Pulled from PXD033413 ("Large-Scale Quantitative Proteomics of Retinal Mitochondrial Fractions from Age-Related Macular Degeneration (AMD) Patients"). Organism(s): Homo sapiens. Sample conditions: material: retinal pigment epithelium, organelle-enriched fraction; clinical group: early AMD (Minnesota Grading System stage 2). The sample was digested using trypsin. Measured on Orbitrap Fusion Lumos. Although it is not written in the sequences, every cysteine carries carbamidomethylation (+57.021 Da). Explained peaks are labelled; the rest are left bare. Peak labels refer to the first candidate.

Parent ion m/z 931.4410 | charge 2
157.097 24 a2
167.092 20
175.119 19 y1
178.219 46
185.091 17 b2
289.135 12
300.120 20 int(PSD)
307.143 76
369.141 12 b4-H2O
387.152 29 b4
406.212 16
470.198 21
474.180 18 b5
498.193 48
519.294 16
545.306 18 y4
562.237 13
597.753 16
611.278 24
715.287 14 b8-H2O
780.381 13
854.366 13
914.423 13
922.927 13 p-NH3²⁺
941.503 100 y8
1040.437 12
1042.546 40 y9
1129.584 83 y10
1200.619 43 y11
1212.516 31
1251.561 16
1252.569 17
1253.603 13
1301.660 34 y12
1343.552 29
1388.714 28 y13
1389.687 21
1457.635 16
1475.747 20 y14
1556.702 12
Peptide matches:
#1 SPSDSSTASTPVAEQIER	secure, 99%
PTMs: none
Precursor mass error: -1.4 ppm
Bonds covered: 10 of 17
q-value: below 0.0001
Protein match: Drebrin (DBN1, Q16643)
Protein positions: 337-354
Species: Homo sapiens
Observed mass: 1860.867 Da
Order not shown by the fragments: S1-P2, S3-D4, P11-E14, Q15-E17